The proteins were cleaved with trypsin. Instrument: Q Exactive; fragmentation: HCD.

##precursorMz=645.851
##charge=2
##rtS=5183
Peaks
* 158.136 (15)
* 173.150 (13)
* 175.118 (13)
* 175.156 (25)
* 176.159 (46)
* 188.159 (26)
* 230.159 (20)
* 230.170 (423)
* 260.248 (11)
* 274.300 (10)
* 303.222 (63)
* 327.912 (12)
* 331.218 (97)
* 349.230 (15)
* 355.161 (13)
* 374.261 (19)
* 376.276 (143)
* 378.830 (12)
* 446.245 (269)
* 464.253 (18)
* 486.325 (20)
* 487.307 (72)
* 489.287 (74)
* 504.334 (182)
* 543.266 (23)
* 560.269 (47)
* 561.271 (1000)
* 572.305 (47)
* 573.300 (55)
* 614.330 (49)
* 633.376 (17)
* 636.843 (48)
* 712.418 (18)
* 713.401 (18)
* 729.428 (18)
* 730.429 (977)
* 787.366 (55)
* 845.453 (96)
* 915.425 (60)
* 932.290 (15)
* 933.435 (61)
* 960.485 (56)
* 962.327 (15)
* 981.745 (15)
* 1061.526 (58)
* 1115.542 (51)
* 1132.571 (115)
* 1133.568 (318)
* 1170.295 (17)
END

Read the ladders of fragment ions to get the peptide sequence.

A neutral mass of 1289.687 Da follows from the precursor at m/z 645.851 with charge 2+.

The y series is read from the C-terminus and starts from water plus a proton (19.018):
y1 376.276: +357.258 = K(+229.16)
y2 504.334: +128.058 = Q
y3 633.376: +129.042 = E
y4 730.429: +97.053 = P
y5 845.453: +115.024 = D
y6 960.485: +115.032 = D
From the last y ion to the whole peptide (MH+): 330.21 = T with the terminal +229.16

Reading from the N-terminal end, the b series starts at a proton (1.007):
b1 331.218: +330.211 = T with the terminal +229.16
b2 446.245: +115.027 = D
b3 561.271: +115.026 = D
b5 787.366: +226.095 = a gap (could be E + P, in either order)
b6 915.425: +128.059 = Q
Subtracting water and the last b ion from MH+: 357.26 = K(+229.16)

We match the spectrum to [TMT6plex]-TDDPEQK[TMT6plex], calculated mass 1289.687 Da.

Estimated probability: 99%
Peak annotations:
230.170	cleaved tag
303.222	a_1
331.218	b_1
355.161	internal PEQ
376.276	y_1
446.245	b_2
486.325	y_2-H2O
487.307	y_2-NH3
504.334	y_2
543.266	b_3-H2O
561.271	b_3
633.376	y_3
636.843	precursor-H2O++
712.418	y_4-H2O
713.401	y_4-NH3
730.429	y_4
787.366	b_5
845.453	y_5
915.425	b_6
960.485	y_6